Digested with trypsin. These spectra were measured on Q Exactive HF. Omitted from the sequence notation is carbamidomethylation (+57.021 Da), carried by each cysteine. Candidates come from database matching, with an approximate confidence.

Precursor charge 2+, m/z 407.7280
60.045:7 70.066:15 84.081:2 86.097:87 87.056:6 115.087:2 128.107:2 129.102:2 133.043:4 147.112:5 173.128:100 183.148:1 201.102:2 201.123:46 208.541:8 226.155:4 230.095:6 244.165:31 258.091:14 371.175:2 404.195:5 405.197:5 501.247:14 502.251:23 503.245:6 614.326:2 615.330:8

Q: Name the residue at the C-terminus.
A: Lysine, symbol K.

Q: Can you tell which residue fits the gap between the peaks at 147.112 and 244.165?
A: The difference is 97.053, which corresponds to proline (P), residue mass 97.053.

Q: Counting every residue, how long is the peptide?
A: The peptide has 7 residues.

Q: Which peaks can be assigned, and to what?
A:
147.112  y1
244.165  y2
404.195  y3
501.247  y4
614.326  y5
201.123  b2
129.102  y1-H2O
226.155  y2-H2O
60.045  a1
173.128  a2
230.095  PC-CO internal
258.091  PC internal
371.175  LPC internal
70.066  immonium P
84.081  immonium K-NH3
86.097  immonium L/I
133.043  immonium C(cam)

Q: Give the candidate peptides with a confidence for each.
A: SLLPCPK (99%)

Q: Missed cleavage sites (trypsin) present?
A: No.

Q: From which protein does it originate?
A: SLPTX4 (A0A646QE39, Hemiscolopendra marginata), residues 38 to 44 (not unique: other genes encoding it, 1).